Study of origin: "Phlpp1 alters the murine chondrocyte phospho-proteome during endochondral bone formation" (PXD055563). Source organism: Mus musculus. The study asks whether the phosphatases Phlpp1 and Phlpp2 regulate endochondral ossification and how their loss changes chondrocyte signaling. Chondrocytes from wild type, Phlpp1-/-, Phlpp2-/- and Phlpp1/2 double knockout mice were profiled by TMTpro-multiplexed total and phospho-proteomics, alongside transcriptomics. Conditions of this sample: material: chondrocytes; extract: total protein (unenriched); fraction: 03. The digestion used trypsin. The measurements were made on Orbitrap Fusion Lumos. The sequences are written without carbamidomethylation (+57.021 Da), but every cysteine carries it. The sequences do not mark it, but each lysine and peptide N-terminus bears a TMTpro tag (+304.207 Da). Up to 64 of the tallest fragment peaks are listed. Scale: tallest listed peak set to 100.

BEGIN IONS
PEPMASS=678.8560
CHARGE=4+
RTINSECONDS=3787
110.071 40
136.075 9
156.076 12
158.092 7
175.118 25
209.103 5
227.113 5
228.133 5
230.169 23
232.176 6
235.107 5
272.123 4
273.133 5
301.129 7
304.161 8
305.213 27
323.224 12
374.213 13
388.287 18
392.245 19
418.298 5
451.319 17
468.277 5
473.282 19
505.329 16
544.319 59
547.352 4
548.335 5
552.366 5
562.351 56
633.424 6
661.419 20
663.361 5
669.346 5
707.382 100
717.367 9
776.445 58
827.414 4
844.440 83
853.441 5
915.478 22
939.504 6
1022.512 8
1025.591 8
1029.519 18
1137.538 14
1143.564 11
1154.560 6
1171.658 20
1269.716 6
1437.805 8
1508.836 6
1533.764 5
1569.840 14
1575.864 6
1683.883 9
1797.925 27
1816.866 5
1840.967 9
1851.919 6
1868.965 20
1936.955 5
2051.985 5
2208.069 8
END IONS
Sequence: SLGVDMDDKNNAHYAVQAR
Est. probability: 0.99
Modifications: only the fixed ones
Chemical formula: C103[13C]14H188N30[15N]4O37S
Explained intensity: 80%
Cleavages seen: 16 of 18
From protein: GTP-binding protein 4 (Gtpbp4, Q99ME9)
Position in protein: 526-544
Protein's organism: Mus musculus
Neutral mass: 2711.395 Da
Assignments:
110.071	Imm-H
136.075	Imm-Y
158.092	y1-NH3+
175.118	y1+
209.103	internal AH
228.133	internal VQ
235.107	internal YA
272.123	internal GVD
273.133	internal HY-CO
301.129	internal HY
305.213	cleaved tag
374.213	y3+
392.245	b1+
473.282	y4+
505.329	b2+
544.319	y5+
547.352	internal KN
548.335	internal DK
562.351	b3+
633.424	a4+
661.419	b4+
663.361	internal DDK
669.346	b13+++
707.382	y6+
776.445	b5+
827.414	y7-NH3+
844.440	y7+
915.478	y8+
1022.512	b7+
1029.519	y9+
1137.538	b8+
1143.564	y10+
1569.840	b9+
1575.864	y11+
1683.883	b10+
1797.925	b11+
1840.967	a12+
1851.919	b12-NH3+
1868.965	b12+
1936.955	y14+
2051.985	y15+
2208.069	y17+